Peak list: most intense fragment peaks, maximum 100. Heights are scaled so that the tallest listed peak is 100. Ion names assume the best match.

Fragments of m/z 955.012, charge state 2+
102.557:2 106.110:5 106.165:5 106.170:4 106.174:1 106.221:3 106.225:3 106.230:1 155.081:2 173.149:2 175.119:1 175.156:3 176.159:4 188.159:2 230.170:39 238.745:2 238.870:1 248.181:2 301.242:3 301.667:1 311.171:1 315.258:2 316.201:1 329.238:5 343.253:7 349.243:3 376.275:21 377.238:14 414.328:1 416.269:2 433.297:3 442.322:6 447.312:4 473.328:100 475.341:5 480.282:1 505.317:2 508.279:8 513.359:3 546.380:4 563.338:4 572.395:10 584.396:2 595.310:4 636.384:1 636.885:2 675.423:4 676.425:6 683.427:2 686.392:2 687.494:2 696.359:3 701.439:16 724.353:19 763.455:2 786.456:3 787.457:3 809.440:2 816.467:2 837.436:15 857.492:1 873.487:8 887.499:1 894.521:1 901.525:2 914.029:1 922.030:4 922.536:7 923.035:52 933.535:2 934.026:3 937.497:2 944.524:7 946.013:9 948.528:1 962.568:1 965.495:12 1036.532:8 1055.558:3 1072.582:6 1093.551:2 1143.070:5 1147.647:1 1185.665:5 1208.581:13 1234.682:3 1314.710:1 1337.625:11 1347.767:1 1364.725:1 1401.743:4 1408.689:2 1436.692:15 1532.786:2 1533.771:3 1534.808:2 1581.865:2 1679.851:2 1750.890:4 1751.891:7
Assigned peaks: 376.28 -> y1 +K(tmt), 473.33 -> y2 +P, 572.40 -> y3 +V, 701.44 -> y4 +E, 816.47 -> y5 +D, 873.49 -> y6 +G, 944.52 -> y7 +A, 1072.58 -> y8 +Q, 1185.67 -> y9 +I, 1314.71 -> y10 +E, 1401.74 -> y11 +S, 1532.79 -> y12 +M, 377.24 -> b1 +(tmt)-F, 508.28 -> b2 +M, 595.31 -> b3 +S, 724.35 -> b4 +E, 837.44 -> b5 +I, 965.50 -> b6 +Q, 1036.53 -> b7 +A, 1093.55 -> b8 +G, 1208.58 -> b9 +D, 1337.63 -> b10 +E, 1436.69 -> b11 +V, 683.43 -> y4-H2O, 1055.56 -> y8-NH3, 349.24 -> a1, 480.28 -> a2, 696.36 -> a4, 809.44 -> a5, 937.50 -> a6, 1408.69 -> a11, 230.17 -> whole tag
Rank 1: (tmt)-FMSEIQAGDEVPK(tmt), confident, 99%
Mods: a TMT 6/10/11-plex tag on the N-terminus and a TMT 6/10/11-plex tag on K13
Calculated mass: 1908.0068 Da
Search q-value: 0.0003
Observed mass: 1908.009 Da
Order not shown by the fragments: none
Further peaks fit a co-eluting peptide: (tmt)-VSFISGQSTVEAVK(tmt) [z=2] - 416.27 -> b2, 475.34 -> y2, 546.38 -> y3, 563.34 -> b3, 675.42 -> y4, 676.43 -> b4, 763.46 -> b5, 948.53 -> b7, 962.57 -> y7, 1147.65 -> y9, 1234.68 -> y10, 1347.77 -> y11, 1364.73 -> b11, 1581.87 -> y13

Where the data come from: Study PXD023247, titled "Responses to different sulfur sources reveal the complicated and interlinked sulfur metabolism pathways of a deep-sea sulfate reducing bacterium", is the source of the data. Derived from Oceanidesulfovibrio marinus. Protease: trypsin. Recorded with HCD fragmentation (instrument: Q Exactive Plus).